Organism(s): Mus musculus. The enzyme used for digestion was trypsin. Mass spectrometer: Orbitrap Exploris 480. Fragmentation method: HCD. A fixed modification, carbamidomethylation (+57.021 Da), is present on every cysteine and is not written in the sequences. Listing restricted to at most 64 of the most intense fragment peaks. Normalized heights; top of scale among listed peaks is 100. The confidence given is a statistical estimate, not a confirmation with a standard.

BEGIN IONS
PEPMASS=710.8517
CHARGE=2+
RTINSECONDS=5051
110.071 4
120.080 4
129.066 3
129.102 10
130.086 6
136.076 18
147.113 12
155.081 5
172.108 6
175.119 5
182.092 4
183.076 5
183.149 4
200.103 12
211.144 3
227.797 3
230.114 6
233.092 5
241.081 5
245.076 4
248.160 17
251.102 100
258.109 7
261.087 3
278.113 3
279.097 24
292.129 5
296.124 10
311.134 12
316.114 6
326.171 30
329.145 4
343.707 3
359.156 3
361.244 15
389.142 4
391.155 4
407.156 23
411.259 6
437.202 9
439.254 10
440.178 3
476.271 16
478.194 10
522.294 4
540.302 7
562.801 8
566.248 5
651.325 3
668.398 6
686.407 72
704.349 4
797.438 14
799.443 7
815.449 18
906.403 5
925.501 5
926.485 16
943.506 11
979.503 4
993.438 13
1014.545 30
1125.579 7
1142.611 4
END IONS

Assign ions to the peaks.
147.113 → y1
248.160 → y2
361.244 → y3
476.271 → y4
686.407 → y6
343.707 → y6(2+)
815.449 → y7
943.506 → y8
1014.545 → y9
1142.611 → y10
279.097 → b2
407.156 → b3
478.194 → b4
129.102 → y1-18
130.086 → y1-17
668.398 → y6-18
797.438 → y7-18
925.501 → y8-18
926.485 → y8-17
1125.579 → y10-17
562.801 → y10-18(2+)
261.087 → b2-18
389.142 → b3-18
251.102 → a2
172.108 → int. QA-28
183.149 → int. PL-28
200.103 → int. QA
211.144 → int. PL
230.114 → int. QE-28
258.109 → int. QE
292.129 → int. YQ
311.134 → int. AQE-18
326.171 → int. PLD
329.145 → int. AQE
439.254 → int. PLDL
540.302 → int. PLDLT
136.076 → imm. Y

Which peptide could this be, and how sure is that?
DYQAQEPLDLTK 99%